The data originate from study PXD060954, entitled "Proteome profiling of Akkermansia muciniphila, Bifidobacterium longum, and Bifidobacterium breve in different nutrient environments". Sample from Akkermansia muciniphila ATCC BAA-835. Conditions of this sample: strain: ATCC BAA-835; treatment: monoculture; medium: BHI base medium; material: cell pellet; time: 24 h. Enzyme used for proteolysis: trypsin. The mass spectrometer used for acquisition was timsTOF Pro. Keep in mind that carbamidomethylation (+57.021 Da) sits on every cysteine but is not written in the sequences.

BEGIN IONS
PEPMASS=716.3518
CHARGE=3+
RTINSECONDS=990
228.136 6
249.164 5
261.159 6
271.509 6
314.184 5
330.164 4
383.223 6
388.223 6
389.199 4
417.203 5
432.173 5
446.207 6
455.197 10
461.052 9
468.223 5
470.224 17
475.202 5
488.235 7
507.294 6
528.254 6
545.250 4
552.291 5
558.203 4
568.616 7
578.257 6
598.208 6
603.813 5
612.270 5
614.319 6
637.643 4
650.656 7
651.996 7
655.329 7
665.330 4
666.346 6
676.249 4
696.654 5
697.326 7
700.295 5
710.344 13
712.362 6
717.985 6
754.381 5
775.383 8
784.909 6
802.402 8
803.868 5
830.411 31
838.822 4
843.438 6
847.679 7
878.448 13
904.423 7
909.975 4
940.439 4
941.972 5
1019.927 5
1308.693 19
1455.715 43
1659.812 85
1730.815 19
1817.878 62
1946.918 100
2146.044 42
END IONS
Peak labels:
775.383	y8
1308.693	y13
1455.715	y14 +M[Oxidation]
1659.812	y16 +GF
830.411	y16(2+)
1817.878	y18 +SA
1946.918	y19 +E
330.164	b3 +SLE
417.203	b4 +S
488.235	b5 +A
545.250	b6 +G
470.224	b5-H2O
389.199	a4
710.344	p-H2O(3+)
Proposed sequence: SLESAGFM[Oxidation]PSLHVVNAGEASK
Assignment confidence: 0.90
Mods: oxidation on M8; Mass error: -1.3 ppm; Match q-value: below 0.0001; From protein: 3-dehydroquinate synthase (aroB, B2URF8); Position in protein: 57-77; Species: Akkermansia muciniphila; Precursor neutral mass: 2146.034 Da; Order not fixed by the main ion series: S1-L2, P9-V13, V14-K21